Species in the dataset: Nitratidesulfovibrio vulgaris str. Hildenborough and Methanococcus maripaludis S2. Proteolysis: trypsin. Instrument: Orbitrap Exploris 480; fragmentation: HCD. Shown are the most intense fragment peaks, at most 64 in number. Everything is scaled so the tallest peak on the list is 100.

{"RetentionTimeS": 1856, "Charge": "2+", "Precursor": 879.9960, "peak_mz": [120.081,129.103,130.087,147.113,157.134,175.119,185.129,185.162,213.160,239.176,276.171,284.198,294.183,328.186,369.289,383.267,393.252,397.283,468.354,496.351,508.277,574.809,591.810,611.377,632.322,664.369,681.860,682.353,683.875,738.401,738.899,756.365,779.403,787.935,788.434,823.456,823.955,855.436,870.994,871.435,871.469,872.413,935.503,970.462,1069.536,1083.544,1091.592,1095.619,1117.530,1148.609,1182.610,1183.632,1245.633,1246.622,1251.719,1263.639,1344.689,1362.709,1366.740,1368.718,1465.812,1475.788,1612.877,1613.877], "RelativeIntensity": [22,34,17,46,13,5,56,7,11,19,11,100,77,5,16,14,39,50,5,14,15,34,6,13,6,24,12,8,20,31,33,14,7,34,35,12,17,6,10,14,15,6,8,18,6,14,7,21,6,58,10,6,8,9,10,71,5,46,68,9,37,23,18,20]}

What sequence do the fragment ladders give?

The precursor has m/z 879.9960 and charge 2+, which gives a neutral mass of 1757.977 Da.

For the y series, read from the C-terminus and start from water plus a proton (19.018):
y1 147.113: +128.095 = K
y2 294.183: +147.070 = F
y3 393.252: +99.069 = V
y4 508.277: +115.025 = D
y? 664.369: +156.092 = a gap, perhaps R, or G + V
y? 779.403: +115.034 = D
y? 935.503: +156.100 = R
y? 1091.592: +156.089 = a gap, perhaps R, or G + V
y? 1148.609: +57.017 = G
y? 1263.639: +115.030 = D
y? 1362.709: +99.070 = V
y? 1475.788: +113.079 = L/I
Mass difference, last y ion to MH+: 283.20 = an open gap

Here is the b series, read from the N-terminus and starting from a proton (1.007):
b2 185.129: +184.122 = a gap, perhaps A + L/I
b3 284.198: +99.069 = V
b4 397.283: +113.085 = L/I
b5 496.351: +99.068 = V
b6 611.377: +115.026 = D
b? 1095.619: +484.242 = an open gap
b? 1251.719: +156.100 = a gap, perhaps R, or G + V
b? 1366.740: +115.021 = D
b? 1465.812: +99.072 = V
b? 1612.877: +147.065 = F
Last b ion to whole peptide (MH+, less water): 128.10 = K

So far the sequence reads <gap 184.122>VLVDG<gap 156.089>RD<gap 156.100>DVFK, with masses in place of the unread parts. Each L may be isoleucine.

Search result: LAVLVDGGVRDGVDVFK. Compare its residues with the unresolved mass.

184.122: LA, 184.121 by calculation
156.089: GV, 156.090 by calculation
156.100: GV, 156.090 by calculation
Total: 1757.968 Da calculated, 1757.977 Da from the precursor.

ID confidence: high, 99%
Peaks accounted for: y1 at 147.113, y2 at 294.183, y3 at 393.252, y4 at 508.277, y6 at 664.369, y7 at 779.403, y8 at 935.503, y10 at 1091.592, y11 at 1148.609, y11++ at 574.809, y12 at 1263.639, y12++ at 632.322, y13 at 1362.709, y13++ at 681.860, y14 at 1475.788, y14++ at 738.401, y15++ at 787.935, y16++ at 823.456, b2 at 185.129, b3 at 284.198, b4 at 397.283, b5 at 496.351, b6 at 611.377, b11 at 1095.619, b13 at 1251.719, b14 at 1366.740, b14++ at 683.875, b15 at 1465.812, b16 at 1612.877, y1-H2O at 129.103, y1-NH3 at 130.087, y2-H2O at 276.171, y12-H2O at 1245.633, y12-NH3 at 1246.622, y13-H2O at 1344.689, a2 at 157.134, a4 at 369.289, a5 at 468.354, parent-H2O++ at 870.994, int VL at 213.160, int LVD at 328.186, int AVLV at 383.267, F immonium at 120.081, y14++ 13C at 738.899, y15++ 13C at 788.434, y16++ 13C at 823.955, b16 13C at 1613.877